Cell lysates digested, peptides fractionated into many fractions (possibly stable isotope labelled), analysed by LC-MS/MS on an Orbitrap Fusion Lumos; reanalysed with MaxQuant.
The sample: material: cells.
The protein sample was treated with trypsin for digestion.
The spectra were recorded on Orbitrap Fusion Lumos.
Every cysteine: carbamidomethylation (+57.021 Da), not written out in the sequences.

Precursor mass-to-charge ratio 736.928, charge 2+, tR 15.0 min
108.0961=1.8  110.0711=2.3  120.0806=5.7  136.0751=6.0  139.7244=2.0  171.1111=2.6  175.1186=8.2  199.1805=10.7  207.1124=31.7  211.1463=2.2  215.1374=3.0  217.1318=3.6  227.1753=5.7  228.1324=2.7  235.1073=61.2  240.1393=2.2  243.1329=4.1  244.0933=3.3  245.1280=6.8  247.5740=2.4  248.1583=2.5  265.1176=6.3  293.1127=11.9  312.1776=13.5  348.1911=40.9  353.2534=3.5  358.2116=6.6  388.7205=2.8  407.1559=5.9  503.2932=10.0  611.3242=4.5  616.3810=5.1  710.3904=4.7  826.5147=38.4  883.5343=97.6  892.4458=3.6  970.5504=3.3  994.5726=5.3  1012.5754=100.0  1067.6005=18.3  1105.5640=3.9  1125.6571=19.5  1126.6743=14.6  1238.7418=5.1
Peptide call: SFLIEGPLINTIR
Posterior probability: 0.99
PTMs: none; Chemical formula: C68H113N17O19; Bond coverage: 8 of 12; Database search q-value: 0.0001; Observed mass: 1471.841 Da; Order not shown by the fragments: S1-F2, P7-L8, N10-I12
Identified fragments: 120.0806: immonium F, 175.1186: y1, 199.1805: int(LI-CO), 207.1124: a2, 215.1374: int(TI), 227.1753: int(LI), 228.1324: int(IN), 235.1073: b2, 243.1329: int(IE), 348.1911: b3, 503.2932: y4, 616.3810: y5, 826.5147: y7, 883.5343: y8, 970.5504: b9, 994.5726: y9-H2O, 1012.5754: y9, 1125.6571: y10, 1238.7418: y11